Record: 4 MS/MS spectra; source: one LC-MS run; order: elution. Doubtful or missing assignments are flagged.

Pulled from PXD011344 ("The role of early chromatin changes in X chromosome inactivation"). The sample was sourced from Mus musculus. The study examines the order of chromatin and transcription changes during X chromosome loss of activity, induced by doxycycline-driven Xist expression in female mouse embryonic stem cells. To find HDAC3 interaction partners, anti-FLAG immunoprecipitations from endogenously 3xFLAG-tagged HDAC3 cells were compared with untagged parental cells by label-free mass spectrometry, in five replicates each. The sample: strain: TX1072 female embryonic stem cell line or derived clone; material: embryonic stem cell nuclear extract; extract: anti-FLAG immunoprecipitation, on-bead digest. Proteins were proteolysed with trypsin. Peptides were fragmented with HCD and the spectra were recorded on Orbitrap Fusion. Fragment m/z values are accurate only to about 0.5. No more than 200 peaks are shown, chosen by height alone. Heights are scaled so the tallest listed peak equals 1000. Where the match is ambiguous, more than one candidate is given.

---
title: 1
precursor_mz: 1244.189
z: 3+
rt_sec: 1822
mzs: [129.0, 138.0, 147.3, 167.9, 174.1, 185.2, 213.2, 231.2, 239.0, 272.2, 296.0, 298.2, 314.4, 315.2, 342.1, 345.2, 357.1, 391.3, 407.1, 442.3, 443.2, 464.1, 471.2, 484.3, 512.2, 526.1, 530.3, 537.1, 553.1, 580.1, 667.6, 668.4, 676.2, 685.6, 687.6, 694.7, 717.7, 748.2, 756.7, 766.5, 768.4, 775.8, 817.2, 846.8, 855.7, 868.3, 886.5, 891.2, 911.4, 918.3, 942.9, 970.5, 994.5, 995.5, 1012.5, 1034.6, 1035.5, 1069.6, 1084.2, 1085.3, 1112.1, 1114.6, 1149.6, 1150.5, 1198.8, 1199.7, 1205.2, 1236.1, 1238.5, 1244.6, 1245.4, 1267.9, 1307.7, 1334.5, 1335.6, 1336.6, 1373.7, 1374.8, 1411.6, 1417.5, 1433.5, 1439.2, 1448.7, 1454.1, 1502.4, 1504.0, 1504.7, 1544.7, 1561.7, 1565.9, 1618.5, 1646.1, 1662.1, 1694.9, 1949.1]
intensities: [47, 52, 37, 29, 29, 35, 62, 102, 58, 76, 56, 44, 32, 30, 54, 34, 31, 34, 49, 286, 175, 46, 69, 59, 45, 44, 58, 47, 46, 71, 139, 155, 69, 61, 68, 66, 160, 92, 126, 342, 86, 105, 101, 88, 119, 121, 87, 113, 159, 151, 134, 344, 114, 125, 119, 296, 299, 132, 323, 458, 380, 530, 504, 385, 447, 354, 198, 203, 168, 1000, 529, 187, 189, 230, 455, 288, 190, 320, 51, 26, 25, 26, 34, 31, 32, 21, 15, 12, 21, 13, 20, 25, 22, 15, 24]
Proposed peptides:
1. TEPTEDSGSHHSSEGNEGTEVEVPAEDDDYSPPTK isolated at M+1 (confidence 0.90)
Elemental formula: C152H225N41O69
Monoisotopic mass: 3728.5358 Da
Share of listed intensity explained: 24%
Taxon: Mus musculus
Annotation: y1-H2O 129.0 | y1 147.3 | b2 or y2-NH3 231.2 | y3 345.2 | y4 442.3 | a5 530.3 | b22+++ 766.5 | b8 817.2 | b25+++ 855.7 | b17++ or y25-H2O+++ 891.2 | y26+++ 942.9 | b19++ 970.5 | b20++ 1034.6 | b21++ 1084.2 | b23++ 1198.8 | y24-H2O++ or y24-NH3++ 1267.9 | y12 1334.5 | y13 1433.5 | y14-H2O 1544.7

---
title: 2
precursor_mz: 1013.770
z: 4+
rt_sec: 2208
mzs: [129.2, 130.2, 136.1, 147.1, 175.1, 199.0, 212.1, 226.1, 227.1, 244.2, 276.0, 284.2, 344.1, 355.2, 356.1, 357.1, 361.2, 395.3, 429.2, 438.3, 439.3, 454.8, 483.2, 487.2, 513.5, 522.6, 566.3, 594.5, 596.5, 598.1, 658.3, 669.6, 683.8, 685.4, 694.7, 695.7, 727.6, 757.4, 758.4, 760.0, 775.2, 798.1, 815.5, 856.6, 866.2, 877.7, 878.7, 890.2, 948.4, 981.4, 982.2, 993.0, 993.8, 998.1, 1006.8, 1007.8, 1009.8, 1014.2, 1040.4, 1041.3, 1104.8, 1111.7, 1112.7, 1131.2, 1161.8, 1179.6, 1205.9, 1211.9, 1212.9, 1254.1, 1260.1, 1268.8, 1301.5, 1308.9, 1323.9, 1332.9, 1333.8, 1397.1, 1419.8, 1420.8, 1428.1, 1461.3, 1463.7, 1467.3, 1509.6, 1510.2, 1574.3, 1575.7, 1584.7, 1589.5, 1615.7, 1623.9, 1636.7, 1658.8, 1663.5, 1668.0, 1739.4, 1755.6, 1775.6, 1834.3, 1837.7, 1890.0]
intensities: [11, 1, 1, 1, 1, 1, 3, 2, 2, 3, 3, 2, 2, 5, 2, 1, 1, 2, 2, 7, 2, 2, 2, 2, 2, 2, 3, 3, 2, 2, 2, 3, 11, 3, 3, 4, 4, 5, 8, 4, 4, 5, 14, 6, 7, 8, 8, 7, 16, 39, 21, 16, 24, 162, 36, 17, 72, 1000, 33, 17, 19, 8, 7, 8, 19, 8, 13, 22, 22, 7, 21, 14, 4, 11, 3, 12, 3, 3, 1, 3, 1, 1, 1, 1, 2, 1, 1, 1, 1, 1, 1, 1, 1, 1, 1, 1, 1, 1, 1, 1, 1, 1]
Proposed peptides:
1. KM(ox)QQENMKPQEQLTLEPYERDHAVVVGVYRPPPK isolated at M+1 (confidence 0.75)
2. KM(ox)QQENMKPQEQLTLEPYER(cit)DHAVVVGVYRPPPK (confidence 0.10)
Taxon: Mus musculus
Annotation under the best match: y1-H2O 129.2 | y2 244.2 | y4 438.3 | y4 13C 439.3 | y6 757.4 | b6 775.2 | b13++ 815.5 | y7 856.6 | b14++ 866.2 | y26+++ 1006.8 | y18++ 1040.4 | y19++ 1104.8 | y10 1111.7 | y10 13C 1112.7 | y29+++ 1131.2 | y21++ 1211.9 | b20++ 1260.1 | y24++ 1397.1

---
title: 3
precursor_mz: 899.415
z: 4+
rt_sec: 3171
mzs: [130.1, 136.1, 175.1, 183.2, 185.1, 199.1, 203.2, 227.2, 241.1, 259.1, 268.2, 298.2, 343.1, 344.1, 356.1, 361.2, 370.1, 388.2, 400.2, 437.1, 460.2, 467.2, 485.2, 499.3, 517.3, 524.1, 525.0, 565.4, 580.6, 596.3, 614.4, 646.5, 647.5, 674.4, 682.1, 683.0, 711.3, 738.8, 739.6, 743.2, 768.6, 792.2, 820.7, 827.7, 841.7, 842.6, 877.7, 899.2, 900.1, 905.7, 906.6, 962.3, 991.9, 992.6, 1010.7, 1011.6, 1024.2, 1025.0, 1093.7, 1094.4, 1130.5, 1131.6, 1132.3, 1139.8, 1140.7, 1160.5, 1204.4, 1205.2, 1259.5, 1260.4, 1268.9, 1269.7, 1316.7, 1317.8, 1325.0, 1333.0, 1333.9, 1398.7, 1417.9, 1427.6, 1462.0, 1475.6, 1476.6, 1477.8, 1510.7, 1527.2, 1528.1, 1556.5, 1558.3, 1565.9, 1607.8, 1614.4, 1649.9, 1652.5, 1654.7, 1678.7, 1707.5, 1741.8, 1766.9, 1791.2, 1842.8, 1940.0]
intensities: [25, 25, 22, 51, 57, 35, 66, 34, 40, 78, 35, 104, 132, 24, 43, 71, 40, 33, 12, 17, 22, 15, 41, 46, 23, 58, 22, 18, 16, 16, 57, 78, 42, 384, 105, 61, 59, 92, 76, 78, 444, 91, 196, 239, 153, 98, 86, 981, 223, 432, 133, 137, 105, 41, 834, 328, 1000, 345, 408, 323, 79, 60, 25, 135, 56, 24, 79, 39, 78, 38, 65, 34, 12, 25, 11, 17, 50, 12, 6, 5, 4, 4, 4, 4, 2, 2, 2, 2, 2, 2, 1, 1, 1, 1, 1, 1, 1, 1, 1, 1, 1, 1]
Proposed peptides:
1. TTIPEEEEEEEEEPIGVAVEEERFHQ(deam)QGAPR (confidence 0.45)
2. TTIPEEEEEEEEEPIGVAVEEERFHQQ(deam)GAPR (confidence 0.40)
The doubt is over which residue is modified.
Taxon: Mus musculus
Annotation under the best match: b2-H2O 185.1 | b2 203.2 | b3-H2O 298.2 | y3 343.1 | b5-H2O 524.1 | b5-H2O 13C 525.0 | y18+++ 674.4 | y13++ 792.2 | y15++ 877.7 | y16++ 905.7 | y17++ or b17-H2O++ 962.3 | y18++ 1010.7 | y20++ 1139.8 | y23++ 1333.9

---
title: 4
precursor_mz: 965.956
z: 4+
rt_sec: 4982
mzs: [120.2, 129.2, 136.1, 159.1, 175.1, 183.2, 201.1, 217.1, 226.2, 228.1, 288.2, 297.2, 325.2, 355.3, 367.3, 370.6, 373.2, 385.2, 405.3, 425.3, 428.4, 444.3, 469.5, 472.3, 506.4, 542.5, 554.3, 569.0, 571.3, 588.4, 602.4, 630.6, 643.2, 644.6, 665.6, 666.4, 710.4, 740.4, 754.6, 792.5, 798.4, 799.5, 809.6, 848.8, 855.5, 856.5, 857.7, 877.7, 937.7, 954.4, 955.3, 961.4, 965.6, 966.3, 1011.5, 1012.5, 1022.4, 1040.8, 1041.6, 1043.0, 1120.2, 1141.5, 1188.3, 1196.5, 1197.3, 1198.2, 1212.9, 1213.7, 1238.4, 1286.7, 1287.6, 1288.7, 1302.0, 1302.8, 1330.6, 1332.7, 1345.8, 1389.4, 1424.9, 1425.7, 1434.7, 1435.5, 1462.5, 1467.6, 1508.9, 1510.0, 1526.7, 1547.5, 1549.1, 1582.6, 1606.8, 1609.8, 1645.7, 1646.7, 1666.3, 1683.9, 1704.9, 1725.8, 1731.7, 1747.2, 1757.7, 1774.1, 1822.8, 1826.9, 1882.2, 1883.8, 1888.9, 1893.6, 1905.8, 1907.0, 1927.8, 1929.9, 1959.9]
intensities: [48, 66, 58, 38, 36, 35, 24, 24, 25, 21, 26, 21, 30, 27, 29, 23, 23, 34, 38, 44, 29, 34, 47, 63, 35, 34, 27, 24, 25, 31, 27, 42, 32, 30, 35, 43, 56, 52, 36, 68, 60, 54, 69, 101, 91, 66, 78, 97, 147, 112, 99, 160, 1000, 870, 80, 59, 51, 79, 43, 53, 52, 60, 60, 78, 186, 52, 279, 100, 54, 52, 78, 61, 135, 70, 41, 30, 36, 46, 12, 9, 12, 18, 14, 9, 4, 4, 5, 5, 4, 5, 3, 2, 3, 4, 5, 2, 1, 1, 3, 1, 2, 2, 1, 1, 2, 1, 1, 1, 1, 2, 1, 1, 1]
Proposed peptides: no reliable match